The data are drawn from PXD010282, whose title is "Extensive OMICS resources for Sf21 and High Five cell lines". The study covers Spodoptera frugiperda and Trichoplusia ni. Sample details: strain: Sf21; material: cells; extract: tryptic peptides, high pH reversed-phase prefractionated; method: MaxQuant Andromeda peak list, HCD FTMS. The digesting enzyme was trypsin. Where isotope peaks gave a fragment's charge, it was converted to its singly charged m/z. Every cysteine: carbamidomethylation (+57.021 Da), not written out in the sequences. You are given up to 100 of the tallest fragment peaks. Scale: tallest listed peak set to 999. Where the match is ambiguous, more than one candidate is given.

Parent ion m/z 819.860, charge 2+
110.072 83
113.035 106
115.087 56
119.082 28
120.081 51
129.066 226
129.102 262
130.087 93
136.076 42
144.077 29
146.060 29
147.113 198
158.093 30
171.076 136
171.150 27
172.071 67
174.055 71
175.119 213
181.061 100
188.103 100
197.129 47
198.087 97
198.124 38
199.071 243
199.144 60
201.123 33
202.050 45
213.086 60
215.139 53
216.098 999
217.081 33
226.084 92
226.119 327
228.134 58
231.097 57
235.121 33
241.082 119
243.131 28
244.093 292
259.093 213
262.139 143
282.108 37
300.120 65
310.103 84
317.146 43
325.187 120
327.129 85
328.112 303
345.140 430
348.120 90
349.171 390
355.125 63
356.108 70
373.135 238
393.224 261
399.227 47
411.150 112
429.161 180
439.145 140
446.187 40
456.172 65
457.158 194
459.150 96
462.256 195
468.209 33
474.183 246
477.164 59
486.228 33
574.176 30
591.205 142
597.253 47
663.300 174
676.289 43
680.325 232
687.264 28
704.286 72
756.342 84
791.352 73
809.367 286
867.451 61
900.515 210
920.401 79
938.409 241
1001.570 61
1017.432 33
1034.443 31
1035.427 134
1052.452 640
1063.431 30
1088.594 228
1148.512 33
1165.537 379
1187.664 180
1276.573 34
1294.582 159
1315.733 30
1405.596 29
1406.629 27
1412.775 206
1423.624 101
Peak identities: y1-H2O at 129.10, y1-NH3 at 130.09, y1 at 147.11, a2 at 188.10, b2-H2O at 198.09, b2-NH3 at 199.07, int LS at 201.12, b2 at 216.10, int NE-H2O at 226.08, int IN at 228.13, int EE-CO at 231.10, int EE-H2O at 241.08, int NE at 244.09, int EE at 259.09, y2 at 262.14, a3 at 317.15, b3-H2O at 327.13, b3-NH3 at 328.11, b3 at 345.14, int EW[Dioxidation] at 348.12, y3 at 349.17, int NEE-H2O at 355.13, int NEE at 373.14, a4 at 446.19, b4-H2O at 456.17, b4-NH3 at 457.16, int EEW[Dioxidation]-H2O at 459.15, y4 at 462.26, b4 at 474.18, int EEW[Dioxidation] at 477.16, int NEEW[Dioxidation] at 591.21, y5-NH3 at 663.30, y5 at 680.33, y6-H2O at 791.35, y6 at 809.37, y7-H2O at 920.40, y7 at 938.41, y8-H2O at 1034.44, y8-NH3 at 1035.43, y8 at 1052.45, y9-NH3 at 1148.51, y9 at 1165.54, y10-H2O at 1276.57, y10 at 1294.58, y11 at 1423.62
Proposed sequence: TNEEINEEW[Dioxidation]LSDK (prob. 90%)
PTMs: dioxidation on W9 | Share of listed intensity explained: 64% | Precursor neutral mass: 1637.705 Da